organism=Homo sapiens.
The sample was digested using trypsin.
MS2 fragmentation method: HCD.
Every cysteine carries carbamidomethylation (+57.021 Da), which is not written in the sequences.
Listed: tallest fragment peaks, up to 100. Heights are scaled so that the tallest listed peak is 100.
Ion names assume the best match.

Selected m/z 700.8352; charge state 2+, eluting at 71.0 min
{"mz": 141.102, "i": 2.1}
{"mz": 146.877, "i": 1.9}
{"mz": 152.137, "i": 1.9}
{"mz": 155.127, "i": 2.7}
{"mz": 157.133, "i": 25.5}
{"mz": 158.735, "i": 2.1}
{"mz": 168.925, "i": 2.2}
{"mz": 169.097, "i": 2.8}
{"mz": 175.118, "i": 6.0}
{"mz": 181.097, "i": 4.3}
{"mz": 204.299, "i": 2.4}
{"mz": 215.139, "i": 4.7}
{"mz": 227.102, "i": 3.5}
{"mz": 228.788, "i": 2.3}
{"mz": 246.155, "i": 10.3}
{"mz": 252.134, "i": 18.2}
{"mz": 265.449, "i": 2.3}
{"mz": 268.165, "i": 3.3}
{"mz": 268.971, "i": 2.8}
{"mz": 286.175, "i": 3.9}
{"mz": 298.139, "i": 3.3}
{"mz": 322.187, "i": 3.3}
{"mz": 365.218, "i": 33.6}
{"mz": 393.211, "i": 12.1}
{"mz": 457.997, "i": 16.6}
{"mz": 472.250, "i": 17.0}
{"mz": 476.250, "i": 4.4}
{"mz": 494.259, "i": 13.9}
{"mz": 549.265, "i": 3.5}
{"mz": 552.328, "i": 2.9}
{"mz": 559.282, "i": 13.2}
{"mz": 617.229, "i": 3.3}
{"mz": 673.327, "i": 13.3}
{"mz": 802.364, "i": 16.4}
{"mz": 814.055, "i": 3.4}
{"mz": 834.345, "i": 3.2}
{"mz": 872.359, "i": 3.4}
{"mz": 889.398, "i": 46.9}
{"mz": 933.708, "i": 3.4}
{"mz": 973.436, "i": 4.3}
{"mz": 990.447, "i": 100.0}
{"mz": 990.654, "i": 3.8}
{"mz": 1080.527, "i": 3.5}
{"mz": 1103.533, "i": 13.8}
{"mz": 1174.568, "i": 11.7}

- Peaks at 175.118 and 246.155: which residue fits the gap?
  The residue matching the gap of 71.037 is alanine (A), residue mass 71.037.

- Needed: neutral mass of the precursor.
  The m/z less the proton mass (1.00728), all multiplied by 2, is 1399.656 Da.

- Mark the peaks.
  175.12,y1 +R
246.16,y2 +A
472.25,y4 +PE
559.28,y5 +S
673.33,y6 +N
802.36,y7 +Q[Deamidated]
889.40,y8 +S
990.45,y9 +T
1103.53,y10 +I
1174.57,y11 +A
227.10,b2 +EP
298.14,b3 +A
393.21,b4-H2O
494.26,b5-H2O
141.10,internal-PA-CO
169.10,internal-PA
215.14,internal-IT
268.17,internal-AIT-H2O
286.18,internal-AIT

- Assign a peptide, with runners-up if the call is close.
  #1 EPAITSQ[Deamidated]NSPEAR: 0.95

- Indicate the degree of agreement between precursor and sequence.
  The calculated m/z is 700.8362, so the error is -1.5 ppm.

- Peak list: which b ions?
  b2 and b3.

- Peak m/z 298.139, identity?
  mz=298.139; ion=b3; description=the first 3 residues (EPA), charge 1+